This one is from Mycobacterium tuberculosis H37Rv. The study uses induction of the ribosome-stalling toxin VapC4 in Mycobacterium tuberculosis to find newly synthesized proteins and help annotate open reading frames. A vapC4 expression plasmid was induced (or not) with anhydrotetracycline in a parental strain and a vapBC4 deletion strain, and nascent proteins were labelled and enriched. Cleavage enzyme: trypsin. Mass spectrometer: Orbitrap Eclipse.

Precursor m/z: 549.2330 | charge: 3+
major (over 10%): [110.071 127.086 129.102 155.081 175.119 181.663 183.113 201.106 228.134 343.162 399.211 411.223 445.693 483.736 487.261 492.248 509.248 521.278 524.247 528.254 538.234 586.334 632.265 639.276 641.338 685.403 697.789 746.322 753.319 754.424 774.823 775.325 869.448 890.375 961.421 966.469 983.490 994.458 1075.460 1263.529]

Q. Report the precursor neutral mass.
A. 1644.677 Da; that is (m/z − 1.00728) times 3.

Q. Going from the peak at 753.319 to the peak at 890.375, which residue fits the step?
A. The gap amounts to 137.056; the matching residue is histidine (H) at residue mass 137.059.

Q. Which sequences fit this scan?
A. PGPMGMNAHNDYADR
Assignment confidence: 0.99

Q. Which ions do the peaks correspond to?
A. Imm-H = 110.071, a2 = 127.086, b2 = 155.081, y1 = 175.119, y7^2 = 445.693, y4 = 524.247, y9^2 = 538.234, y11^2 = 632.265, y5 = 639.276, y12^2 = 697.789, y13^2 = 746.322, y6 = 753.319, y14^2 = 774.823, y14^2 13C = 775.325, y7 = 890.375, y8 = 961.421, y9 = 1075.460, y11 = 1263.529

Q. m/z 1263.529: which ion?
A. Peak at m/z 1263.529, assigned y11: the last 11 residues (GMNAHNDYADR), charge 1+.

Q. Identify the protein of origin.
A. DNA polymerase III subunit alpha (dnaE1, P9WNT7), residues 668 to 682.